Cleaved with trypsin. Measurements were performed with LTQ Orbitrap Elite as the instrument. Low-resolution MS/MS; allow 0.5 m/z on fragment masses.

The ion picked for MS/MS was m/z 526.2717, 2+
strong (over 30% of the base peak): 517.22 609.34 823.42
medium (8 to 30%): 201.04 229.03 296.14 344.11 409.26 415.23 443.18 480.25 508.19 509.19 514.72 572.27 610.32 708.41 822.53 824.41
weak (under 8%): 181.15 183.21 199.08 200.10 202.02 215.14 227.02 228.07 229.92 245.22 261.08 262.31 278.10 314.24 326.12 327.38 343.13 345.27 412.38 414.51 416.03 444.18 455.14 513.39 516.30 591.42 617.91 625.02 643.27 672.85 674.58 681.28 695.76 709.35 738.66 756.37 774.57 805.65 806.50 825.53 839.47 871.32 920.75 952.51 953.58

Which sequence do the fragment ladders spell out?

Charge 2+ and m/z 526.2717 put the neutral mass of the precursor at 1050.529 Da.

The y ions, taken from the C-terminus, build up from water plus a proton (19.018):
y? 181.15: +162.13 = an unread stretch
y? 296.14: +114.99 = D
y? 409.26: +113.12 = L/I
y? 480.25: +70.99 = A
y? 609.34: +129.09 = E
y? 708.41: +99.07 = V
y? 823.42: +115.01 = D
y? 952.51: +129.09 = E
Whole peptide (MH+) minus the last y ion: 99.03 = V

b ladder, read from the N-terminal end, beginning with a proton (1.007):
b2 229.03: +228.02 = a mass that would fit D + L/I, or E + V, or M + P, or N + N
b3 344.11: +115.08 = D
b4 443.18: +99.07 = V
b5 572.27: +129.09 = E
b6 643.27: +71.00 = A
b7 756.37: +113.10 = L/I
b8 871.32: +114.95 = D
(MH+ - H2O) less the final b ion: 162.21 = an unread stretch

These singly charged ions give only part of the sequence: VEDVEALD[162.13 Da]. Mass does not tell L from I, so L stands for either.

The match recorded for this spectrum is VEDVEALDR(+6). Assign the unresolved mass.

R(+6) accounts for the 162.13 gap (calc. 162.121).
Calculated mass 1050.529 Da; observed 1050.529 Da.

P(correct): 99%
Fragment ions: 181.15 y1 +R(+6) | 296.14 y2 +D | 409.26 y3 +L | 480.25 y4 +A | 609.34 y5 +E | 708.41 y6 +V | 823.42 y7 +D | 952.51 y8 +E | 229.03 b2 +VE | 344.11 b3 +D | 443.18 b4 +V | 572.27 b5 +E | 643.27 b6 +A | 756.37 b7 +L | 871.32 b8 +D | 591.42 y5-H2O | 201.04 a2 | 415.23 a4 | 517.22 precursor-H2O++ | 444.18 b4 13C | 610.32 y5 13C | 709.35 y6 13C | 824.41 y7 13C | 953.58 y8 13C